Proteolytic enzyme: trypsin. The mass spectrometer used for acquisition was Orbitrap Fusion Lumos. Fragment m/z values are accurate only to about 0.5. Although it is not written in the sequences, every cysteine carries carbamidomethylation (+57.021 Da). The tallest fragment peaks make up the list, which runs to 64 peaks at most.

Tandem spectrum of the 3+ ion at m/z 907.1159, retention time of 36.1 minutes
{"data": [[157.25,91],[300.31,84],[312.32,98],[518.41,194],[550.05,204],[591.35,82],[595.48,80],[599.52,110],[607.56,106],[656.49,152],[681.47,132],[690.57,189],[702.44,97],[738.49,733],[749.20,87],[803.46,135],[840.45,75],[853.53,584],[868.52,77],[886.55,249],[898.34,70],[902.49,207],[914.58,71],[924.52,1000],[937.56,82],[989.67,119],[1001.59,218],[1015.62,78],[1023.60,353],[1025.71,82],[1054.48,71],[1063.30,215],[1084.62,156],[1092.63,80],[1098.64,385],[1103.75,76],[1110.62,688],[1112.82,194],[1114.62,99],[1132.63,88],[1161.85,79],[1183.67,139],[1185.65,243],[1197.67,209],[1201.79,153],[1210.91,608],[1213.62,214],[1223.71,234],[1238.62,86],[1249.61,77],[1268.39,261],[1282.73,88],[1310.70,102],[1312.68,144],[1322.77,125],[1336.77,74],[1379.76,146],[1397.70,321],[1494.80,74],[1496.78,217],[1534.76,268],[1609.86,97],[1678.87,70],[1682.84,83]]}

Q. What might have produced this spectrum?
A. AIDPVVFGRDDPDVLSVADGYGASGAR (firm, 99%)

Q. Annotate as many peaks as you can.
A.
  157.25 a2 or y1-H2O
  300.31 b3
  518.41 y6
  595.48 b6
  681.47 y7
  690.57 b13-H2O²⁺
  738.49 y8
  749.20 b14²⁺
  853.53 y9
  924.52 y10
  937.56 b9-H2O
  989.67 y20²⁺
  1023.60 y11
  1063.30 y21²⁺
  1103.75 y22-H2O²⁺
  1110.62 y12
  1112.82 y22²⁺
  1185.65 b11
  1201.79 y24-H2O²⁺
  1210.91 y24²⁺
  1223.71 y13
  1268.39 y25²⁺
  1282.73 b12
  1322.77 y14
  1379.76 b13-H2O
  1397.70 b13
  1496.78 b14
  1534.76 y16
  1609.86 b15
  1678.87 b16-H2O